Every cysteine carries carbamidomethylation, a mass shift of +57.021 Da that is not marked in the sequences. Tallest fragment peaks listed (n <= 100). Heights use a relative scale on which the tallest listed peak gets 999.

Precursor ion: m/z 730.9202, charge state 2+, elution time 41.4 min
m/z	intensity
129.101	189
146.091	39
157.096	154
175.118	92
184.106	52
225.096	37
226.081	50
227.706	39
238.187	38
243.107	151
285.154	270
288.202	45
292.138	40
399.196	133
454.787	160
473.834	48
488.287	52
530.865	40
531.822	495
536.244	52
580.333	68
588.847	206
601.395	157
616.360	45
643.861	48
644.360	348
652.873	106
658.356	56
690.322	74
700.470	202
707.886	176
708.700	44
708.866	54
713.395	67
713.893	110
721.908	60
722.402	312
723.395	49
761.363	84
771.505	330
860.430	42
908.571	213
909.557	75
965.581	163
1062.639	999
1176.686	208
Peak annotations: 175.118 is y(1)+ +R | 288.202 is y(2)+ +L | 601.395 is y(5)+ +SIL | 700.470 is y(6)+ +V | 771.505 is y(7)+ +A | 908.571 is y(8)+ +H | 454.787 is y(8)++ | 965.581 is y(9)+ +G | 1062.639 is y(10)+ +P | 531.822 is y(10)++ | 1176.686 is y(11)+ +N | 588.847 is y(11)++ | 652.873 is y(12)++ +Q | 157.096 is b(2)+ +GV | 285.154 is b(3)+ +Q | 399.196 is b(4)+ +N | 690.322 is b(7)+ +PGH | 761.363 is b(8)+ +A | 860.430 is b(9)+ +V | 643.861 is b(13)++ | 580.333 is y(11)-NH3++ | 644.360 is y(12)-NH3++ | 536.244 is b(6)-NH3+ | 129.101 is a(2)+ | 721.908 is prec-H2O++ | 722.402 is prec-NH3++ | 243.107 is internal-QN | 292.138 is internal-PGH
Best hit: GVQNPGHAVSILLR (prob. 99%)
Chemical formula: C64H109N21O18 | Calculated mass: 1459.8259 Da | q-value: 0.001 | Protein: T-complex protein 1 subunit delta (cct-4, P47208) | Species: Caenorhabditis elegans | Observed mass: 1459.826 Da | Peptide ends: one end was not made by the enzyme | Residues whose order the peaks leave open: G1-V2, S10-L12

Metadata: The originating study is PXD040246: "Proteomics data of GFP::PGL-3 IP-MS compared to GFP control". The material is from Caenorhabditis elegans. Sample details: material: embryos; treatment: heat stress (26 °C); extract: GFP-Trap immunoprecipitation. Proteins were digested with trypsin. MS2 spectra: HCD, acquired on Orbitrap Exploris 480.